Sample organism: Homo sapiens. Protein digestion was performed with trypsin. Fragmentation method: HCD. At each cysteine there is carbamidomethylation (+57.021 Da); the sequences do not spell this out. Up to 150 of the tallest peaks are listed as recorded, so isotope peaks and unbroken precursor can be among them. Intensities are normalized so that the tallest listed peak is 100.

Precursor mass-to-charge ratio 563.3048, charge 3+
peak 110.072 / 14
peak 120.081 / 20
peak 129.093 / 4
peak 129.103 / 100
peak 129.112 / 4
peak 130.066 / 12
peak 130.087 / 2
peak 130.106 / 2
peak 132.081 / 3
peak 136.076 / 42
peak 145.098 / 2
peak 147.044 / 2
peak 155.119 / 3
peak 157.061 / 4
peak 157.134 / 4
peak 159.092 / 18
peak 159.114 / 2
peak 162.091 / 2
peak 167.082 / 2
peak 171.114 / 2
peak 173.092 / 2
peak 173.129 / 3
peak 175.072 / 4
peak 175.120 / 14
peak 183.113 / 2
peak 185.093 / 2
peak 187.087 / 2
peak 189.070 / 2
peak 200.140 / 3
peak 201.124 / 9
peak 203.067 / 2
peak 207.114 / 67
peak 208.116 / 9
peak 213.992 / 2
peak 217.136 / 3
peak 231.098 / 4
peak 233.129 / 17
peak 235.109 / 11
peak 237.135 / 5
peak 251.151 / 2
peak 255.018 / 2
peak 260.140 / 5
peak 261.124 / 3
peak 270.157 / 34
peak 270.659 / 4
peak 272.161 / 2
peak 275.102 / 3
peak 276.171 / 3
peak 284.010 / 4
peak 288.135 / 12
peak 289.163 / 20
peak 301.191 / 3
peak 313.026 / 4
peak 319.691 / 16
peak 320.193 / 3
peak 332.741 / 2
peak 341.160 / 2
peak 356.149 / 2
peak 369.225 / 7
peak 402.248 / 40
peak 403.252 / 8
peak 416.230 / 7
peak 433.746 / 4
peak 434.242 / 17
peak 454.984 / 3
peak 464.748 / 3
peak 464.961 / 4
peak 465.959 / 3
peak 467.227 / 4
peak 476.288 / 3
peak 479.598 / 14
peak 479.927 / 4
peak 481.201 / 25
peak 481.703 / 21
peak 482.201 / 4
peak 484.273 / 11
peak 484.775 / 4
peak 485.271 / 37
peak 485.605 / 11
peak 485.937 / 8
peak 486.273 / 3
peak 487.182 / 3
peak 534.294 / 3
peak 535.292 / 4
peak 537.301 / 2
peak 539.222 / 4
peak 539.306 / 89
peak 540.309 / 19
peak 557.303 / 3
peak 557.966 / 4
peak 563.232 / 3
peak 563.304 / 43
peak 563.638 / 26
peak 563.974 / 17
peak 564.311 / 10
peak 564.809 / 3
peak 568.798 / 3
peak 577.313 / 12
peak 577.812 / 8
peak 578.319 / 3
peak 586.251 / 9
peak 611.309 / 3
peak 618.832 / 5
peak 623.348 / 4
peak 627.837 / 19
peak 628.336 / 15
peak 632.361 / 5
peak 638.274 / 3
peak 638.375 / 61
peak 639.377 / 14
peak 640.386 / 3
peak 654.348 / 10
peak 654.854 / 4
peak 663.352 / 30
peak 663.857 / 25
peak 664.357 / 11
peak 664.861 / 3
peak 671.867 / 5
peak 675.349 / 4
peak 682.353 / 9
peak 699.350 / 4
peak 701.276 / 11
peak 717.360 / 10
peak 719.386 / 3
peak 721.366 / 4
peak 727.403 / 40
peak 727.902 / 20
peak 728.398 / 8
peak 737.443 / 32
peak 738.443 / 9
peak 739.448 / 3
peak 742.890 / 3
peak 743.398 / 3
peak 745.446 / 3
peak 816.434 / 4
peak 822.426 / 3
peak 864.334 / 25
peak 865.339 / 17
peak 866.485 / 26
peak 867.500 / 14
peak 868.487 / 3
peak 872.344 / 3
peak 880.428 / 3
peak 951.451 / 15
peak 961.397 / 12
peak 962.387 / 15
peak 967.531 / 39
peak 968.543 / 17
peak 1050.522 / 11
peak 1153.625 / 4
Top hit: SFKATWTEVVHINR
Confidence in the match: very high
Precursor mass error: +5.0 ppm | Explained intensity: 66% | Cleavages seen: 13 of 13 | Protein's organism: Homo sapiens | Neutral mass: 1686.893 Da | Residues the ladder does not order: none
Assignments: y4 539.306 | a2 207.114 | y5 638.375 | p 3+ 563.304 | y12 2+ 727.403 | y3 402.248 | y8 967.531 | y12 3+ 485.271 | y4 2+ 270.157 | y6 737.443 | y11 2+ 663.352 | p 3+ isotope 563.638 | y7 866.485 | y11 2+ isotope 663.857 | y12 2+ isotope 727.902 | y2 289.163 | imm(F) 120.081 | y10 2+ 627.837 | y4 isotope 540.309 | imm(W) 159.092 | b4 434.242 | p 3+ 2nd isotope 563.974 | y5 2+ 319.691 | y10 2+ isotope 628.336 | b8 951.451 | y5 isotope 639.377 | imm(H) 110.072 | y1 175.120 | y9 2+ 577.313 | int TW 288.135 | y12 3+ isotope 485.605 | y11 2+ 2nd isotope 664.357 | b9 1050.522 | b2 235.109 | y8 2+ 484.273 | y11-H2O 2+ 654.348 | p 3+ 3rd isotope 564.311 | y6 isotope 738.443 | a2 isotope 208.116 | y12 2+ 2nd isotope 728.398 | y3 isotope 403.252 | y12 3+ 2nd isotope 485.937 | y9 2+ isotope 577.812 | b4-H2O 416.230 | y6 2+ 369.225 | int VH 237.135 | int TW-CO 260.140 | y10-H2O 2+ 618.832 | b6 721.366 | b5 535.292 | imm(R) 129.112 | y4 2+ isotope 270.659 | y8 2+ isotope 484.775 | b8-H2O 2+ 467.227 | y11-H2O 2+ isotope 654.854 | y7 2+ 433.746 | y9 1153.625 | int TE 231.098 | y5 2+ isotope 320.193 | p-H2O 3+ 557.303 | y12 3+ 3rd isotope 486.273 | y9-NH3 2+ 568.798 | y5 2nd isotope 640.386 | y9 2+ 2nd isotope 578.319 | y11 2+ 3rd isotope 664.861 | y6 2nd isotope 739.448 | b7 822.426 | y13 3+ 534.294 | int FK 276.171 | int KA 200.140 | int AT 173.092 | int HI 251.151 | int AT-CO 145.098